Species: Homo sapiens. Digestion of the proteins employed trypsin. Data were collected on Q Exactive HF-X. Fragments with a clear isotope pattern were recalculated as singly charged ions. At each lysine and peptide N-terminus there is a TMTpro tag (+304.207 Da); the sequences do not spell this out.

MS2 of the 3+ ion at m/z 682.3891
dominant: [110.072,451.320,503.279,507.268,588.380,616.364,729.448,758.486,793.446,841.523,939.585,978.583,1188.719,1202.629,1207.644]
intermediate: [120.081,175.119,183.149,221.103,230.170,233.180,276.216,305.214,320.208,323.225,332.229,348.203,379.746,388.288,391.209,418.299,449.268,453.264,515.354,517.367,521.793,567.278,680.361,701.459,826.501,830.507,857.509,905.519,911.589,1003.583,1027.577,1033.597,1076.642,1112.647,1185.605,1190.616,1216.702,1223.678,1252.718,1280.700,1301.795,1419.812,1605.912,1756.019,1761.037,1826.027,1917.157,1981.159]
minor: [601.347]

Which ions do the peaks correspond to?
imm. H 110.072; tag ion 305.214; internal PLH 348.203; y4++ 379.746; y1 451.320; y5++ 453.264; b2-CH4SO 503.279; y6++ 521.793; b2 567.278; y2 588.380; b3-CH4SO 616.364; b3 680.361; y3 701.459; b4-CH4SO 729.448; y4 758.486; b4 793.446; b5-CH4SO 826.501; y5-CH4SO 841.523; y5 905.519; b6-CH4SO 939.585; y6-CH4SO 978.583; b6 1003.583; b7-CH4SO 1076.642; y8-CH4SO 1188.719; b8-CH4SO 1223.678; y8 1252.718; b9-CH4SO 1280.700; y9-CH4SO 1301.795

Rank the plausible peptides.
{"M[Oxidation]DLLPLHM[Oxidation]GLHK": "99%"}

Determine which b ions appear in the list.
b2, b3, b4 and b6.